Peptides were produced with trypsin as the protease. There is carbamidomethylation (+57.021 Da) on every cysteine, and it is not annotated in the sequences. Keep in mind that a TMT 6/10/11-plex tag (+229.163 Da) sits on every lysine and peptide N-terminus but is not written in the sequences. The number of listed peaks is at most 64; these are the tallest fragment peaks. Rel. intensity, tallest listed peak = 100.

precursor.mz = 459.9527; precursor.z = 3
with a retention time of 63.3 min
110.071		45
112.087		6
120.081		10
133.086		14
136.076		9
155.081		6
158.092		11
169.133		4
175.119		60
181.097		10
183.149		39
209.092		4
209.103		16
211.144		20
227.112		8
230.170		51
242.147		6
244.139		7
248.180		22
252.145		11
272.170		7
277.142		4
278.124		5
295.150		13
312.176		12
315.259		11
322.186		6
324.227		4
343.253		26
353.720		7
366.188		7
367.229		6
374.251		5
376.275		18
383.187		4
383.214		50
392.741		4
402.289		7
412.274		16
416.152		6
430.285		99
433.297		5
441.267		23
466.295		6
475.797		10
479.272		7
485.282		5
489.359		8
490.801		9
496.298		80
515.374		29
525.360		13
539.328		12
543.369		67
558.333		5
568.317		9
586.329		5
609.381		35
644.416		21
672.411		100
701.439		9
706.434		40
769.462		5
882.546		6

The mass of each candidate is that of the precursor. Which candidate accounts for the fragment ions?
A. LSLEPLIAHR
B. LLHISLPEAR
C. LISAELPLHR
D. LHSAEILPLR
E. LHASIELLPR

The peptide is LSLEPLIAHR (A). Matching the b and y ions to the spectrum gives 13 for A, 2 for B, 4 for C, 2 for D and 3 for E.

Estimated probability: 99%
Annotation: 175.119 [y1 +R]; 312.176 [y2 +H]; 383.214 [y3 +A]; 496.298 [y4 +I]; 609.381 [y5 +L]; 706.434 [y6 +P]; 353.720 [y6^2]; 343.253 [b1 +L]; 430.285 [b2 +S]; 543.369 [b3 +L]; 672.411 [b4 +E]; 769.462 [b5 +P]; 882.546 [b6 +L]; 158.092 [y1-17]; 295.150 [y2-17]; 366.188 [y3-17]; 479.272 [y4-17]; 412.274 [b2-18]; 525.360 [b3-18]; 315.259 [a1]; 402.289 [a2]; 515.374 [a3]; 644.416 [a4]; 183.149 [int. PL-28]; 209.103 [int. AH]; 211.144 [int. PL]; 322.186 [int. IAH]; 324.227 [int. PLI]; 110.071 [imm H]; 112.087 [imm R-17]; 230.170 [whole tag]